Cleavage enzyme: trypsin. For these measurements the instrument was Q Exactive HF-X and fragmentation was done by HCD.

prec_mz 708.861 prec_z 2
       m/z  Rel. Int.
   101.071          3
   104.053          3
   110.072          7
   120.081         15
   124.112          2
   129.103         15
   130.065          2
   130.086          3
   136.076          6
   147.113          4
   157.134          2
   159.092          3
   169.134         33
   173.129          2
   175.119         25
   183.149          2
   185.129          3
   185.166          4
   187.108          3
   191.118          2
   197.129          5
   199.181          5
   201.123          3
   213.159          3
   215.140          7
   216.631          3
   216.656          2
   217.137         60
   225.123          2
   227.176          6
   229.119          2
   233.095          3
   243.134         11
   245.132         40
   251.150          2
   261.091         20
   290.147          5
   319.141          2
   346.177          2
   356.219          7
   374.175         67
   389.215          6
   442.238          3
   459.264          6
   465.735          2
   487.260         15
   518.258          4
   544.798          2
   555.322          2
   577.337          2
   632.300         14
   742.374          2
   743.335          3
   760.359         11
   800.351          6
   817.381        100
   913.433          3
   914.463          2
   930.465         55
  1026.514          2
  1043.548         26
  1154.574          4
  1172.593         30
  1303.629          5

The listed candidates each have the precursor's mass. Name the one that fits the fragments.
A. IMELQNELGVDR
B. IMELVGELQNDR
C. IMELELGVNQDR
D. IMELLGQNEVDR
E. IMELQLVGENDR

Answer: D, IMELLGQNEVDR. Matched b and y ions per candidate: 11 for A, 10 for B, 10 for C, 15 for D and 10 for E.

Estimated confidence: 99%
Fragment ions:
101.07  Q immonium
104.05  M immonium
175.12  y1
199.18  internal-LL-CO
201.12  internal-EV-CO
215.14  internal-EL-CO
217.14  a2
225.12  internal-EL-H2O
227.18  internal-LL
229.12  internal-EV
233.10  internal-ME-CO
243.13  internal-EL
245.13  b2
261.09  internal-ME
290.15  y2
346.18  a3
356.22  internal-ELL
374.18  b3
389.22  y3
459.26  a4
465.74  y8++
487.26  b4
518.26  y4
632.30  y5
743.34  y6-NH3
760.36  y6
800.35  y7-NH3
817.38  y7
913.43  y8-NH3
930.47  y8
1026.51  y9-NH3
1043.55  y9
1154.57  y10-H2O
1172.59  y10
1303.63  y11